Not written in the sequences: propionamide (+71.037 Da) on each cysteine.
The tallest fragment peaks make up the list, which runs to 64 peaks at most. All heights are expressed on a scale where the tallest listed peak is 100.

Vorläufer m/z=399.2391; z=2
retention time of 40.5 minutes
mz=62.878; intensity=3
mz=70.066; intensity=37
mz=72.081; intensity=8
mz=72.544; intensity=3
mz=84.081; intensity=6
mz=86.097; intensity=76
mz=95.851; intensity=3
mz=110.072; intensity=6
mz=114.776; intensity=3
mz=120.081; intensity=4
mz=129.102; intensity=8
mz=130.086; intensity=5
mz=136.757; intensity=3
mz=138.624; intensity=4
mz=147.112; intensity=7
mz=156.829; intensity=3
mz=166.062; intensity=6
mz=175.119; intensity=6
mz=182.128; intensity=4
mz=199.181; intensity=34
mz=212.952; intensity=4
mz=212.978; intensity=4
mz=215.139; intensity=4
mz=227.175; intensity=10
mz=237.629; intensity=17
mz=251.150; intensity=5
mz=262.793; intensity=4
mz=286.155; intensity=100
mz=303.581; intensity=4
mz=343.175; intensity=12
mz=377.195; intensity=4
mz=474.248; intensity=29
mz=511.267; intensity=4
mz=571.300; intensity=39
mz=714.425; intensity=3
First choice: LLPPMAR
Probability correct: 90%
Calculated mass: 796.4629 Da | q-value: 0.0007 | Protein match: Pyrroline-5-carboxylate reductase 3 (PYCR3, Q58D08) | Species: Bos taurus | Measured neutral mass: 796.464 Da
Fragment matches:
- imm(P), 70.066
- imm(L/I), 86.097
- y1, 175.119
- a2, 199.181
- b2, 227.175
- y4²⁺, 237.629
- y5²⁺, 286.155
- y3, 377.195
- y4, 474.248
- y5, 571.300

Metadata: This one is from Bos taurus. Kidney cortex and medulla powder was lysed, separated by SDS-PAGE, and each lane cut into 10 slices for in-gel trypsin digestion. Peptides were run on EASY-nLC 1200 C18 nanoLC with a Q Exactive HF Orbitrap; slice data merged per animal. Experimental condition: strain: German Holstein; material: kidney cortex and medulla; medium: total mixed ration, 15% crude protein. Enzyme: trypsin. Instrument for these spectra: Q Exactive HF.